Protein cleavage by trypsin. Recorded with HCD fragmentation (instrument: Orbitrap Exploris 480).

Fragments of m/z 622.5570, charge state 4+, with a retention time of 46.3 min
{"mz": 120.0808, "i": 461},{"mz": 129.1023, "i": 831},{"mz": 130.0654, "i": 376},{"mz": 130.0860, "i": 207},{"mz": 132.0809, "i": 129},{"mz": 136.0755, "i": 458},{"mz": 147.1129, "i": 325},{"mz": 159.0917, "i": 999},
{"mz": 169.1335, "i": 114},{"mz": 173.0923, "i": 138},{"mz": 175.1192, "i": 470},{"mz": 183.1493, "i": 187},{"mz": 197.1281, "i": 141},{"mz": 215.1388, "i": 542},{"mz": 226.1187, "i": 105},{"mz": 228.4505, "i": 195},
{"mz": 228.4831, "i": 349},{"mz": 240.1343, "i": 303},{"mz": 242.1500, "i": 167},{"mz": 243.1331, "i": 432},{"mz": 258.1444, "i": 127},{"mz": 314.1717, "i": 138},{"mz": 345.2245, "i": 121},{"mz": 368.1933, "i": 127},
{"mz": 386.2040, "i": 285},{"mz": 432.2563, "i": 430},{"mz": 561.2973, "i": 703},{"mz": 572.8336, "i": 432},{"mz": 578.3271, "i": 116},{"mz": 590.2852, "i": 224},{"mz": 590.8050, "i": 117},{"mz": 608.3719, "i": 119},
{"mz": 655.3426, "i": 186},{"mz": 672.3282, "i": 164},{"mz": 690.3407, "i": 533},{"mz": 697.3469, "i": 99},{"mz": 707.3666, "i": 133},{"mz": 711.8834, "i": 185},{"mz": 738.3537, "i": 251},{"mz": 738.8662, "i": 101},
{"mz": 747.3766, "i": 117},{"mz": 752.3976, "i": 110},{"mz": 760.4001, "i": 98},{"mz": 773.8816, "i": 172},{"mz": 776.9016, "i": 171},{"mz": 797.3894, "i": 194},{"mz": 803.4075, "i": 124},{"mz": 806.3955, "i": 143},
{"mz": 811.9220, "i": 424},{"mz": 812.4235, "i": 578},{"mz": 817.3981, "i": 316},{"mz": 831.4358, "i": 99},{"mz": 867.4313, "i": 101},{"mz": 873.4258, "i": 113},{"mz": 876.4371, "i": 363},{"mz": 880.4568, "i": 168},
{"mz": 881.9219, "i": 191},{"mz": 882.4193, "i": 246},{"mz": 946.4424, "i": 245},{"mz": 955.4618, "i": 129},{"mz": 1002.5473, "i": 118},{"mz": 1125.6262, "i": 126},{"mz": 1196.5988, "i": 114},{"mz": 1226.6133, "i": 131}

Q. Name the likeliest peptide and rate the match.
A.
* EKQPLEESASRAPSTWEESGLR	99%

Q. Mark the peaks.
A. imm(W) (159.0917), y(5) (561.2973), int LE-CO (215.1388), y(6) (690.3407), y(1) (175.1192), int LE (243.1331), y(4) (432.2563), y(15)^2 (817.3981), b(2)-H2O (240.1343), b(3) (386.2040), y(16)^2 iso1 (882.4193), y(17)^2 (946.4424), b(15)-H2O^2 (797.3894), y(16)^2 (881.9219), y(14)^2 (773.8816), y(6)-H2O (672.3282), b(15)^2 (806.3955), b(6)-H2O (707.3666), b(2) (258.1444), b(3)-H2O (368.1933), y(3) (345.2245), b(5)-H2O (578.3271), int QP (226.1187)

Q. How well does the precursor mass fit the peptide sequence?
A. We calculate m/z 622.5582, so the error is -1.9 ppm.